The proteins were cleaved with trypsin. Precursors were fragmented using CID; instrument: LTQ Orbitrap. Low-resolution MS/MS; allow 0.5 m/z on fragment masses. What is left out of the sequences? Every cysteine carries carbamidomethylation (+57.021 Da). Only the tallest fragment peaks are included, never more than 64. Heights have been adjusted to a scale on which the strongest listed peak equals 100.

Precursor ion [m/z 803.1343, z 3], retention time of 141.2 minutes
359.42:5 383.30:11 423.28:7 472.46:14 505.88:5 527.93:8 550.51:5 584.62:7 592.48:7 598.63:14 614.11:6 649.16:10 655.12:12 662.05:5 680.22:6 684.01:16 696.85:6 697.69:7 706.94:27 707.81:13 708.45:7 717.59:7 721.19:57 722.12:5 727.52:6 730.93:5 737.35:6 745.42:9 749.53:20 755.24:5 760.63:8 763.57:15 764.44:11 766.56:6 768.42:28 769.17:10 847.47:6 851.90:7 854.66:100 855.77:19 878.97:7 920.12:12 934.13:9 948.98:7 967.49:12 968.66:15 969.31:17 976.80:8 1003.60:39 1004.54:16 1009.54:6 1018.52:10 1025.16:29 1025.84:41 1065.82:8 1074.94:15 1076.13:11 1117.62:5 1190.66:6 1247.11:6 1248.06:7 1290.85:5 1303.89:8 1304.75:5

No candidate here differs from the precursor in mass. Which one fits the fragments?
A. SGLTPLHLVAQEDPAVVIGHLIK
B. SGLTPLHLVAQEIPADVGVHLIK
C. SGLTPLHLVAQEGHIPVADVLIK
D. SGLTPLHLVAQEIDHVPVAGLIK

Choose C, SGLTPLHLVAQEGHIPVADVLIK.

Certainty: near certain, 99%
Interpreted peaks: y8 at 854.66, b14^2 at 721.19, y19^2 at 1025.16, b15-H2O^2 or y22-H2O^3 at 768.42, y8 iso1 at 855.77, y19^3 at 684.01, b21^2 at 1074.94, b19^2 at 968.66, y4 at 472.46, y9 or y18-H2O^2 at 967.49, y17^2 at 920.12, b20^2 at 1018.52, y14^2 at 745.42, b21-H2O^2 at 1065.82, b13 at 1303.89, y18^2 at 976.80, y16^2 at 851.90, b13 iso1 at 1304.75, b11 at 1117.62, y12 at 1290.85, b4 at 359.42